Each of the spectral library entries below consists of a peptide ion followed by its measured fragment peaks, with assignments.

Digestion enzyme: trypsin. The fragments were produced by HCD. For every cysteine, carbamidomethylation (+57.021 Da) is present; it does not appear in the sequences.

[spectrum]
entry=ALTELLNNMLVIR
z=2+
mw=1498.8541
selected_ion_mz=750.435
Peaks
mz 1315.74 abund 28 [y11]
mz 1298.71 abund 1 [y11-NH3]
mz 1214.69 abund 24 [y10]
mz 1197.67 abund 4 [y10-NH3]
mz 1085.65 abund 46 [y9]
mz 1068.62 abund 5 [y9-NH3]
mz 983.53 abund 6
mz 982.51 abund 2 [b9-H2O]
mz 972.56 abund 100 [y8]
mz 955.54 abund 8 [y8-NH3]
mz 870.45 abund 6
mz 859.48 abund 94 [y7]
mz 859.35 abund 2
mz 842.45 abund 9 [y7-NH3]
mz 745.44 abund 26 [y6]
mz 729.86 abund 2
mz 716.40 abund 3
mz 711.40 abund 2
mz 649.87 abund 2
mz 645.81 abund 2
mz 631.39 abund 15 [y5]
mz 586.30 abund 2
mz 528.30 abund 10 [b5]
mz 510.29 abund 12 [b5-H2O]
mz 500.37 abund 13
mz 500.30 abund 4 [a5]
mz 492.29 abund 2
mz 483.28 abund 6
mz 482.30 abund 2
mz 473.22 abund 3 [int. LNNM]
mz 465.27 abund 2
mz 457.27 abund 5 [int. LTEL]
mz 439.26 abund 4
mz 415.22 abund 17 [b4]
mz 397.21 abund 22 [b4-H2O]
mz 387.27 abund 19 [y3]
mz 387.22 abund 3 [a4]
mz 379.20 abund 2
mz 371.19 abund 2
mz 369.21 abund 5
mz 360.13 abund 4 [int. NNM]
mz 354.17 abund 3
mz 344.18 abund 24 [int. LTE]
mz 342.18 abund 2 [int. LNN]
mz 326.17 abund 11 [int. LTE-H2O]
mz 288.20 abund 16 [y2]
mz 286.18 abund 14 [b3]
mz 271.18 abund 4 [y2-NH3]
mz 268.17 abund 19 [b3-H2O]
mz 253.19 abund 3
mz 251.15 abund 5
mz 243.13 abund 5 [int. EL]
mz 231.10 abund 27 [int. TE]
mz 229.09 abund 2 [int. NN]
mz 223.15 abund 4
mz 215.14 abund 6 [int. LT]
mz 213.09 abund 8 [int. TE-H2O]
mz 203.10 abund 8 [int. TE-CO]
mz 199.18 abund 3
mz 197.13 abund 5 [int. LT-H2O]
mz 185.13 abund 27 [b2]
mz 185.09 abund 4
mz 175.12 abund 21 [y1]
mz 157.13 abund 26 [a2]
Probability correct: 0.99

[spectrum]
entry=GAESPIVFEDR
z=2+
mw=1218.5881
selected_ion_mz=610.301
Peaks
mz 1250.60 abund 2
mz 1219.47 abund 2
mz 1091.53 abund 9 [y9]
mz 962.50 abund 34 [y8]
mz 944.49 abund 2 [y8-H2O]
mz 939.50 abund 15
mz 875.46 abund 100 [y7]
mz 869.46 abund 15
mz 868.46 abund 14
mz 858.45 abund 3
mz 778.41 abund 22 [y6]
mz 773.38 abund 3
mz 769.38 abund 32
mz 692.36 abund 2
mz 665.32 abund 52 [y5]
mz 606.32 abund 20
mz 592.80 abund 2
mz 566.26 abund 43 [y4]
mz 560.07 abund 2
mz 549.23 abund 3 [y4-NH3]
mz 481.75 abund 2 [y8++]
mz 443.26 abund 16
mz 442.20 abund 2 [b5]
mz 438.24 abund 18 [y7++]
mz 419.19 abund 7 [y3]
mz 406.16 abund 2
mz 387.16 abund 2
mz 372.22 abund 28
mz 355.07 abund 9
mz 350.13 abund 28
mz 345.14 abund 8 [b4]
mz 327.13 abund 9 [b4-H2O]
mz 315.20 abund 14
mz 310.21 abund 7 [int. PIV]
mz 300.12 abund 8
mz 299.14 abund 4
mz 298.18 abund 3 [int. SPI]
mz 297.16 abund 2
mz 296.13 abund 2
mz 290.15 abund 14 [y2]
mz 279.10 abund 58
mz 273.12 abund 2 [y2-NH3]
mz 258.11 abund 17 [b3]
mz 251.10 abund 91
mz 240.10 abund 2 [b3-H2O]
mz 235.11 abund 2
mz 233.09 abund 2
mz 230.11 abund 3 [a3]
mz 226.12 abund 3
mz 217.08 abund 10 [int. ES]
mz 211.14 abund 15 [int. PI]
mz 199.07 abund 12 [int. ES-H2O]
mz 195.08 abund 2
mz 191.08 abund 3
mz 189.09 abund 2 [int. ES-CO]
mz 187.14 abund 3
mz 187.11 abund 6
mz 183.15 abund 18 [int. PI-CO]
mz 175.12 abund 24 [y1]
mz 171.08 abund 2
mz 157.10 abund 3
mz 155.08 abund 3
mz 147.11 abund 4
mz 143.12 abund 2
Probability correct: 0.99

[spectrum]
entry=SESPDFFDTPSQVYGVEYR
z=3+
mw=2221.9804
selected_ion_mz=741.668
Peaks
mz 1269.70 abund 5
mz 1268.69 abund 5
mz 1197.60 abund 9 [y10]
mz 1180.58 abund 2 [y10-NH3]
mz 1171.64 abund 14
mz 1100.54 abund 5 [y9]
mz 1083.52 abund 4 [y9-NH3]
mz 1074.59 abund 4
mz 1013.51 abund 6 [y8]
mz 1008.40 abund 2 [b9-H2O]
mz 960.56 abund 3
mz 959.57 abund 5
mz 904.49 abund 2
mz 885.45 abund 12 [y7]
mz 858.52 abund 3
mz 810.34 abund 3 [b7]
mz 786.38 abund 38 [y6]
mz 745.44 abund 13
mz 705.30 abund 2
mz 677.36 abund 3
mz 663.26 abund 6 [b6]
mz 646.37 abund 9
mz 645.25 abund 4 [b6-H2O]
mz 635.27 abund 2
mz 634.85 abund 100
mz 623.32 abund 28 [y5]
mz 622.25 abund 6 [int. PDFFD]
mz 599.30 abund 2 [y10++]
mz 586.33 abund 4
mz 584.37 abund 2
mz 566.29 abund 3 [y4]
mz 524.27 abund 3
mz 499.30 abund 5
mz 467.23 abund 4 [y3]
mz 415.04 abund 2
mz 360.16 abund 3 [int. PDF]
mz 359.03 abund 8
mz 343.21 abund 5
mz 338.18 abund 11 [y2]
mz 321.16 abund 4 [y2-NH3]
mz 313.15 abund 6 [int. PSQ]
mz 310.14 abund 2
mz 304.11 abund 4 [b3]
mz 300.12 abund 3 [int. SPD]
mz 299.06 abund 12
mz 295.14 abund 6 [int. PSQ-H2O]
mz 263.10 abund 3
mz 239.09 abund 2
mz 217.08 abund 9 [b2]
mz 215.10 abund 5
mz 213.16 abund 4
mz 213.09 abund 7
mz 201.12 abund 3
mz 189.09 abund 8 [a2]
mz 187.11 abund 13
mz 185.16 abund 3
mz 185.09 abund 5
mz 175.12 abund 8 [y1]
mz 173.13 abund 2
mz 167.08 abund 2
mz 167.06 abund 2
mz 159.09 abund 2
mz 157.10 abund 3
mz 147.11 abund 3
Probability correct: 0.99